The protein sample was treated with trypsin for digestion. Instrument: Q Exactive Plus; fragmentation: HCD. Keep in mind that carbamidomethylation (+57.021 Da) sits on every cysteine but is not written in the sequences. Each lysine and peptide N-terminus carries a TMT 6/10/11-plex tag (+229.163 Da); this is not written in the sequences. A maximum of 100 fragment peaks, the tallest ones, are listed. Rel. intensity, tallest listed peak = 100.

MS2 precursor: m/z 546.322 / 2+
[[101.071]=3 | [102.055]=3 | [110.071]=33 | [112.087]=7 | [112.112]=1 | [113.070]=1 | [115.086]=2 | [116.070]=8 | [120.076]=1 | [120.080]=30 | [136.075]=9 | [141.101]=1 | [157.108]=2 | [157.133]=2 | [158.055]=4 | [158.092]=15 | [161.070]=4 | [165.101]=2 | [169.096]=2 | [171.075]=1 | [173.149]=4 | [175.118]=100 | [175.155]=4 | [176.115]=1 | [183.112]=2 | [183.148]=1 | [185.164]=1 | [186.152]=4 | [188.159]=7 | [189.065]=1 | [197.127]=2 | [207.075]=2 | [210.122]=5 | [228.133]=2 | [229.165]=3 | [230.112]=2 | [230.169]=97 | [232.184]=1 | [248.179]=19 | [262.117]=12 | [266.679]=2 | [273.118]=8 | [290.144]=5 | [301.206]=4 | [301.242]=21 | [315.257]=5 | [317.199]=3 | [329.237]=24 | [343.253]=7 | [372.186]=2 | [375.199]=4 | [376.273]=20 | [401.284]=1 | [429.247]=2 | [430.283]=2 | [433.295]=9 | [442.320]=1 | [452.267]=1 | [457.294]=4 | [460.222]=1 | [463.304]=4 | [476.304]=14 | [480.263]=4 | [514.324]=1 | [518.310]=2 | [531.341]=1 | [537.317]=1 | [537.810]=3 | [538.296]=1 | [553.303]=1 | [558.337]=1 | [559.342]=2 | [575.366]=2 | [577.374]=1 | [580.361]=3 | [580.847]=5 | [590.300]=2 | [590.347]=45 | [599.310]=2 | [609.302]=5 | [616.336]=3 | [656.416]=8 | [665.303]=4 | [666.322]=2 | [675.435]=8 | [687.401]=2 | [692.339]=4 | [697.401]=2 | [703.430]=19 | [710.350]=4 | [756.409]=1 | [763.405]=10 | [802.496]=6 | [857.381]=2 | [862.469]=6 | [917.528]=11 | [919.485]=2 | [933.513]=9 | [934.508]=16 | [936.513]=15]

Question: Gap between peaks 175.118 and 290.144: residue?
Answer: That is a gap of 115.026, so it matches aspartate (D) (residue mass 115.027).

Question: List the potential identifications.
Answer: VFNIVDR
Probability correct: 0.98
Alternatives: none close

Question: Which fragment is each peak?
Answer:
175.118	y1
230.169	cleaved tag
590.347	b3
120.080	F immonium
329.237	b1
301.242	a1
703.430	b4
158.092	y1-NH3
476.304	b2
262.117	int FN
917.528	b6
763.405	y6
273.118	y2-NH3
675.435	a4
112.087	R-NH3 immonium
802.496	b5
290.144	y2
375.199	int FNI
616.336	y5
537.810	precursor-NH3^2
372.186	y3-NH3
157.108	y1-H2O
599.310	y5-NH3
228.133	int NI
537.317	precursor-H2O^2

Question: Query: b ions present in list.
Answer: b1, b2, b3, b4, b5 and b6.

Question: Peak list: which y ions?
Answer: y1, y2, y5 and y6.

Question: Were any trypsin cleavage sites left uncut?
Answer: Zero missed sites.